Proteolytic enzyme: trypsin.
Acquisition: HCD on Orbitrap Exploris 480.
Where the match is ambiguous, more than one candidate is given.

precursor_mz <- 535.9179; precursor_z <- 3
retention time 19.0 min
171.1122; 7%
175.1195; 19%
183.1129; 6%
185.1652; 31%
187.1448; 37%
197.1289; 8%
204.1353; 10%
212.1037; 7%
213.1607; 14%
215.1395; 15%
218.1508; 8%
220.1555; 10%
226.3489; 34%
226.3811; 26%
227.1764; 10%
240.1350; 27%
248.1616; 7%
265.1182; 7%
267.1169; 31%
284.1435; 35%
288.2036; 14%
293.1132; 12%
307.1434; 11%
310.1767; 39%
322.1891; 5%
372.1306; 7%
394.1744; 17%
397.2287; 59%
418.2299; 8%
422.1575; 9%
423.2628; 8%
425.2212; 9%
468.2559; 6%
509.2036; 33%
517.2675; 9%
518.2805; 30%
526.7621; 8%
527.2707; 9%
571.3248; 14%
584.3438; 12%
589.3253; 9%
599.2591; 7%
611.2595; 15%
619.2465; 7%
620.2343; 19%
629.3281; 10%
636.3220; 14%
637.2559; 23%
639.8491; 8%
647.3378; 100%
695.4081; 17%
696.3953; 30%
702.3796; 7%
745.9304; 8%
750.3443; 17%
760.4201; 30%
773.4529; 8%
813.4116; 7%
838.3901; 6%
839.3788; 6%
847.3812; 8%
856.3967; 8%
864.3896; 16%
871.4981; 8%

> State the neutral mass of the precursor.
1604.732 Da = 3 × (m/z − 1.00728).

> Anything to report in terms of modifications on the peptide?
Yes. To be listed: carbamidomethylation on C5 and carbamidomethylation on C12.

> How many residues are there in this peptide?
13 residues long.

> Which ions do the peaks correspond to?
{"509.2036": "y4", "240.1350": "b2-H2O", "637.2559": "y5", "620.2343": "y5-NH3", "394.1744": "y3", "750.3443": "y6", "864.3896": "y7", "611.2595": "b5-H2O", "307.1434": "y2", "856.3967": "b7", "619.2465": "y5-H2O", "838.3901": "b7-H2O", "839.3788": "b7-NH3"}

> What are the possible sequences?
EKPNC[+57.0215]LNLQDSC[+57.0215]K
Probability correct: 99%

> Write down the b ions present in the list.
b7.

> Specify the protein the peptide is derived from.
GDNF family receptor alpha-1 (GFRA1, P56159), residues 239 to 251.